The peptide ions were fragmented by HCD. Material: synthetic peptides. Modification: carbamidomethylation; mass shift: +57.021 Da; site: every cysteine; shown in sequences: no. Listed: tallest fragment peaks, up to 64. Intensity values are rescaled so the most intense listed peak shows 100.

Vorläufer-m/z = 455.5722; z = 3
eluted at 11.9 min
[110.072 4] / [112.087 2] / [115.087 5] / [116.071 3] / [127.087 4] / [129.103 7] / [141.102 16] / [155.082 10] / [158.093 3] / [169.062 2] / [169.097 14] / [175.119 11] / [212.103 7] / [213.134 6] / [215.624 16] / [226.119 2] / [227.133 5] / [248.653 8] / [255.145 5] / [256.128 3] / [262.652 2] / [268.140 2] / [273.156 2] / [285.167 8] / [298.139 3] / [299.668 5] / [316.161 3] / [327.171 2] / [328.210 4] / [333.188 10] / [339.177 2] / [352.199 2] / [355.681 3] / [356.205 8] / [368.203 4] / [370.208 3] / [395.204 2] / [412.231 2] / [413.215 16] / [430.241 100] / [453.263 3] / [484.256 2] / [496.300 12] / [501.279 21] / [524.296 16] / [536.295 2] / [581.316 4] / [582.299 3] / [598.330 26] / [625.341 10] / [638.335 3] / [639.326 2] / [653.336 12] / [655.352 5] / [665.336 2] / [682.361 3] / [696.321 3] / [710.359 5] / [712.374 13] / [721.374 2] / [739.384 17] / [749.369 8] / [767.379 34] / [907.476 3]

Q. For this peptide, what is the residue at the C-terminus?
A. Arginine, written R.

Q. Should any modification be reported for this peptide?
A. None.

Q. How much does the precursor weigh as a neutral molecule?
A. Subtract 1.00728 from the m/z and multiply the result by 3: 1363.695 Da.

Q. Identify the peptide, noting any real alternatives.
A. AGRAPAEGGPAPGTR
Confidence in the match: very high, 99%

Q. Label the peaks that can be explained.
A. 112.087 [imm R-NH3], 127.087 [internal GP-CO], 141.102 [internal AP-CO], 155.082 [internal GP], 158.093 [y1-NH3], 169.097 [internal AP], 175.119 [y1], 212.103 [internal GGP], 215.624 [y4^2], 226.119 [internal GPA], 227.133 [b5^2], 256.128 [internal PGT], 262.652 [b6^2], 268.140 [b3-NH3], 285.167 [b3], 298.139 [internal PAE], 299.668 [y6^2], 316.161 [y3-NH3], 327.171 [b7^2], 328.210 [a4], 333.188 [y3], 339.177 [b4-NH3], 355.681 [b8^2], 356.205 [b4], 412.231 [y4-H2O], 413.215 [y4-NH3], 430.241 [y4], 484.256 [y5-NH3], 496.300 [a6], 501.279 [y5], 524.296 [b6], 598.330 [y6], 625.341 [a7], 653.336 [b7], 655.352 [y7], 682.361 [a8], 710.359 [b8], 712.374 [y8], 739.384 [a9], 749.369 [b9-H2O], 767.379 [b9]

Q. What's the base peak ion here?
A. The peak at m/z 430.241 is the ion y4, which here means the last 4 residues (PGTR), charge 1+.

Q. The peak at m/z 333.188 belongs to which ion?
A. m/z 333.188 represents y3, namely the last 3 residues (GTR), charge 1+.

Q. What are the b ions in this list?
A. b3, b4, b5, b6, b7, b8 and b9.